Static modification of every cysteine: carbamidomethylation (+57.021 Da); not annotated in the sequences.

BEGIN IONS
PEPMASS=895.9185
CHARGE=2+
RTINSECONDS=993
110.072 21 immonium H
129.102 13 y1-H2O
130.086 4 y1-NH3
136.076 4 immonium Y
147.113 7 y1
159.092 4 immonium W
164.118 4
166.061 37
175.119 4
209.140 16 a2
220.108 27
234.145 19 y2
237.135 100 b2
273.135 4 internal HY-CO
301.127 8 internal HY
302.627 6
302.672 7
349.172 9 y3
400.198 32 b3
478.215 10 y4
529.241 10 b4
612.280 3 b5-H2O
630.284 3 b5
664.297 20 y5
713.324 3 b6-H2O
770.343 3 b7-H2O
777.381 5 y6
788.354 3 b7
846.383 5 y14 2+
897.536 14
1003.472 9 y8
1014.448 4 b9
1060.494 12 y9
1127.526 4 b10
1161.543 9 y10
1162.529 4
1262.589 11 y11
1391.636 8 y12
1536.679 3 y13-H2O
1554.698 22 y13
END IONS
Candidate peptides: {"VHYETTGPEIWEDSK": "confident, 99%"}
PTMs: none
Calculated monoisotopic mass: 1789.8159 Da
Mass error: +3.7 ppm
Bonds covered: 13 of 14
Source protein: Cysteine synthase (LOC100839817, I1HC84)
Taxon: Brachypodium distachyon
Order not fixed by the main ion series: P8-E9

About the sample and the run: The material is from Brachypodium distachyon. Experimental condition: material: leaf; health: healthy; extract: co-immunoprecipitation eluate, in-gel trypsin digest. Digestion of the proteins employed trypsin. Note that the data were acquired on Q Exactive HF with HCD fragmentation.